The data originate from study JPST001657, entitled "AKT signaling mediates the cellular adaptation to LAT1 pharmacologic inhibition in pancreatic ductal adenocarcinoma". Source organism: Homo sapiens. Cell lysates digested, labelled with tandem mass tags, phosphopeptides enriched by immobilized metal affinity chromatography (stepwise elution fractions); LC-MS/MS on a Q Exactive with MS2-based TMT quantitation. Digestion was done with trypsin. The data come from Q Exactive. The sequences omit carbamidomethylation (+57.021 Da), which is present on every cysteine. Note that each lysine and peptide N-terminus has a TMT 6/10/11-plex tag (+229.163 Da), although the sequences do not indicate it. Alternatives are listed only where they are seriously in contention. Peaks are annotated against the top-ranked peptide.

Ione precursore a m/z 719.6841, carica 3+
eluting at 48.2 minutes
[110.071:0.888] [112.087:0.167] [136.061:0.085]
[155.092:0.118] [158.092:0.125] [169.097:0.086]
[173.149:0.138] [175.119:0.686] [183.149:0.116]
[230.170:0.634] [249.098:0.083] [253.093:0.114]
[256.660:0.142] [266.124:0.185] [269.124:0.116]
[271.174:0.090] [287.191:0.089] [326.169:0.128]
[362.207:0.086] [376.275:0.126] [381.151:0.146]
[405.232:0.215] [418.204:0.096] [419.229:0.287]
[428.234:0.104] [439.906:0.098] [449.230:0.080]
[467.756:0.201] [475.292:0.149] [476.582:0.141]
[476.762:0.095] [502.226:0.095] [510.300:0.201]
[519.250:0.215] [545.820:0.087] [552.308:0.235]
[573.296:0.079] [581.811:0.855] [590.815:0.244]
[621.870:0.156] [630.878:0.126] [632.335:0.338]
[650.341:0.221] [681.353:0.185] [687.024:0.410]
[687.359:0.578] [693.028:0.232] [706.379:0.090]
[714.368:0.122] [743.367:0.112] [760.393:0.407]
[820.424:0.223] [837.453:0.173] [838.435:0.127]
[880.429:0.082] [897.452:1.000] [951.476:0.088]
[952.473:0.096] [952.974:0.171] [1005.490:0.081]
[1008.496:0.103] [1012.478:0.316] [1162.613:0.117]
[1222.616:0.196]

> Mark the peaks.
m/z 110.071: immonium H
m/z 112.087: immonium R-NH3
m/z 158.092: y(1)-NH3
m/z 175.119: y(1)
m/z 230.170: whole tag
m/z 253.093: internal DH
m/z 256.660: b(3)-H3PO4++
m/z 266.124: internal HQ
m/z 269.124: internal PGN
m/z 287.191: b(1)
m/z 326.169: internal PLD
m/z 362.207: b(6)-H3PO4++
m/z 381.151: internal DHQ
m/z 418.204: y(3)
m/z 419.229: b(7)-H3PO4++
m/z 449.230: y(7)++
m/z 467.756: b(8)-H3PO4++
m/z 502.226: y(4)-NH3
m/z 519.250: y(4)
m/z 581.811: b(10)-H3PO4++
m/z 632.335: y(5)
m/z 650.341: b(11)-H3PO4++
m/z 687.024: precursor-H3PO4+++
m/z 687.359: precursor-H3PO4+++ isotope
m/z 714.368: b(12)-H3PO4++
m/z 743.367: y(6)-NH3
m/z 760.393: y(6)
m/z 837.453: b(7)-H3PO4
m/z 880.429: y(7)-NH3
m/z 897.452: y(7)
m/z 1012.478: y(8)
m/z 1162.613: b(10)-H3PO4
m/z 1222.616: y(10)

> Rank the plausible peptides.
GS(ph)RGPGNPLDHQITNER
Certainty: near certain

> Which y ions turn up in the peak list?
y1, y3, y4, y5, y6, y7, y8 and y10.